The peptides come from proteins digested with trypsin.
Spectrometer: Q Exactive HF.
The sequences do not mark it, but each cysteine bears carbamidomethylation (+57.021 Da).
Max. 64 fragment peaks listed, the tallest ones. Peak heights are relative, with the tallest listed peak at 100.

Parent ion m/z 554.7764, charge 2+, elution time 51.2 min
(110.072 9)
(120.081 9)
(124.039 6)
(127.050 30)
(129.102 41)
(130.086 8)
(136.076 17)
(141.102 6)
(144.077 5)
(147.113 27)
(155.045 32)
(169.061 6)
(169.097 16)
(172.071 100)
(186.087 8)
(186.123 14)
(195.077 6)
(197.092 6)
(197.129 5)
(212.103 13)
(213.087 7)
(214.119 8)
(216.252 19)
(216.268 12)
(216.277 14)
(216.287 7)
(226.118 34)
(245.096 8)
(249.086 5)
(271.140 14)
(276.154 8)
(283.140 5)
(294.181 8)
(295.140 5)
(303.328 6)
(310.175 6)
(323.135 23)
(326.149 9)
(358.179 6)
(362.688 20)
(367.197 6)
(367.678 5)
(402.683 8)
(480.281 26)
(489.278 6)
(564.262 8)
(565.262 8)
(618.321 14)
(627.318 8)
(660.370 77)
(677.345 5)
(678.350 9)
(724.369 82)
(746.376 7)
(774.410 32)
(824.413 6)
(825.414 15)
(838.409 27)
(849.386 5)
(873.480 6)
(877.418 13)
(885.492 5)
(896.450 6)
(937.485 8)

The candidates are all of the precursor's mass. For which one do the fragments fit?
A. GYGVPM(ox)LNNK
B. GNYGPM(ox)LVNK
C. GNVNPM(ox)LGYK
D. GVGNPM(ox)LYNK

GNVNPM(ox)LGYK, choice C. Series b and y, matched ions: 1 for A, 4 for B, 11 for C and 2 for D.

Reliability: firm, 99%
Marked peaks:
b2+	172.071
y6+	724.369
y6-CH4SO+	660.370
y1-H2O+	129.102
y7-CH4SO+	774.410
b2-NH3+	155.045
y7+	838.409
y1+	147.113
y4+	480.281
y6++	362.688
Imm-Y	136.076
b3+	271.140
y1-NH3+	130.086
y5+	627.318
y8+	937.485
y8-CH4SO+	873.480
y3+	367.197
int(PM(ox)L)	358.179
y2+	310.175
a2+	144.077